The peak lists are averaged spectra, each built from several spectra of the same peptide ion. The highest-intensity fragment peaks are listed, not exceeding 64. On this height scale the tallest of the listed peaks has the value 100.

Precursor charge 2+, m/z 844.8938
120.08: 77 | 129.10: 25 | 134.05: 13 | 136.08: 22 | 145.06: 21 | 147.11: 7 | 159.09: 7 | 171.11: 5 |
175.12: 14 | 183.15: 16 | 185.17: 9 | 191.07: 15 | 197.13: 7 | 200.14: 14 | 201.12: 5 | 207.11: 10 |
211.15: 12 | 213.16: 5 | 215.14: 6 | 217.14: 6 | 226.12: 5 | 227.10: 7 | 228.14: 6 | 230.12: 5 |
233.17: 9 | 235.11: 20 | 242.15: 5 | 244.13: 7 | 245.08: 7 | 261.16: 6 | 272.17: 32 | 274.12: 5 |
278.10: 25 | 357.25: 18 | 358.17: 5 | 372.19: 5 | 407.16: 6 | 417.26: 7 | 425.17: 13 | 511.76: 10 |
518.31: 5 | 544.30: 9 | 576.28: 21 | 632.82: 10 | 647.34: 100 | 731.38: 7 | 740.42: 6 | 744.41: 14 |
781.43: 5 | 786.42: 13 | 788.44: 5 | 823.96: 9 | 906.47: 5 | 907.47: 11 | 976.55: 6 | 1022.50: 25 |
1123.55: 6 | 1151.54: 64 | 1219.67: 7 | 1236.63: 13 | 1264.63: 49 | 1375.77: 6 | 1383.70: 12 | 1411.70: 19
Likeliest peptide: FLRTPEYDELFSGD (prob. 99%)
Theoretical neutral mass: 1687.7730 Da; Share of listed intensity explained: 56%; Backbone bonds with an ion: 11 of 13; From protein: Formate acetyltransferase 1 (pflB, P09373); Location: 318-331; Organism: Escherichia coli; Residues the ladder does not order: F1-L2, P5-E6
Marked peaks: y1 at 134.05, y2 at 191.07, y3 at 278.10, y4 at 425.17, b2 at 261.16, b3 at 417.26, b4 at 518.31, b6 at 744.41, b7 at 907.47, b8 at 1022.50, b8^2+ at 511.76, b9 at 1151.54, b9^2+ at 576.28, b10 at 1264.63, b10^2+ at 632.82, b11 at 1411.70, y4-18 at 407.16, a2 at 233.17, a9 at 1123.55, a10 at 1236.63, a11 at 1383.70, internal SG at 145.06, internal FS-28 at 207.11, internal PE at 227.10, internal FS at 235.11, internal DE at 245.08, internal DEL at 358.17, imm. F at 120.08, imm. Y at 136.08

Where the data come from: The sample material stems from Escherichia coli. Precursors were fragmented using HCD.